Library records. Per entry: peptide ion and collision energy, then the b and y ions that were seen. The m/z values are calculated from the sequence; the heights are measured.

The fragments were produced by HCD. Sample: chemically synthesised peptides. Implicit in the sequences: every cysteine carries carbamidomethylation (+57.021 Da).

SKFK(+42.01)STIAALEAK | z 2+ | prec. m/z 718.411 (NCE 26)
147.11	130	y1
216.13	519	b2
218.15	390	y2
347.19	170	y3
363.20	210	b3
460.28	130	y4
488.78	80	b9²⁺
531.31	170	y5
533.31	330	b4
545.32	60	b10²⁺
602.35	240	y6
609.84	30	b11²⁺
610.85	460	y11²⁺
620.34	90	b5
674.90	160	y12²⁺
715.43	100	y7
721.39	30	b6
816.48	280	y8
834.47	100	b7
903.51	859	y9
905.51	130	b8
976.55	200	b9
1073.62	509	y10
1089.63	150	b10
1218.67	310	b11
1220.69	999	y11
1289.71	120	b12

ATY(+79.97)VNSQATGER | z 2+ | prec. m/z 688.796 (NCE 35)
173.09	160	b2
175.12	170	y1
304.16	30	y2
361.18	180	y3
416.12	519	b3
462.23	240	y4
515.19	110	b4
533.27	360	y5
629.23	30	b5
653.28	10	y11²⁺
661.33	210	y6
716.27	10	b6
748.36	500	y7
862.40	999	y8
961.47	519	y9
1204.50	190	y10

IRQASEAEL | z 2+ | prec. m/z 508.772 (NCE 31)
132.10	460	y1
270.19	30	b2
343.19	80	b6²⁺
378.70	50	b7²⁺
398.25	40	b3
443.22	30	b8²⁺
469.29	150	b4
556.32	170	b5
685.36	999	b6
756.40	919	b7
885.44	939	b8

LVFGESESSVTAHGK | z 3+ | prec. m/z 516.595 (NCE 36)
147.11	30	y1
204.13	410	y2
213.16	749	b2
257.14	20	y5²⁺
306.68	20	y6²⁺
341.19	849	y3
350.19	30	y7²⁺
360.23	20	b3
393.71	70	y8²⁺
412.23	390	y4
417.25	20	b4
458.23	20	y9²⁺
501.75	140	y10²⁺
513.28	909	y5
546.29	20	b5
566.27	60	y11²⁺
594.78	150	y12²⁺
612.35	350	y6
633.32	20	b6
668.31	150	y13²⁺
699.38	549	y7
786.41	999	y8
915.45	340	y9
1002.49	609	y10
1131.53	100	y11
1188.55	270	y12

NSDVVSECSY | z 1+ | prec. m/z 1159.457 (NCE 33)
182.08	30	y1
202.08	599	b2
269.11	70	y2
317.11	889	b3
416.18	999	b4
429.14	310	y3
515.25	210	b5
558.19	20	y4
602.28	60	b6
645.22	50	y5
731.32	40	b7
744.29	50	y6
891.35	10	b8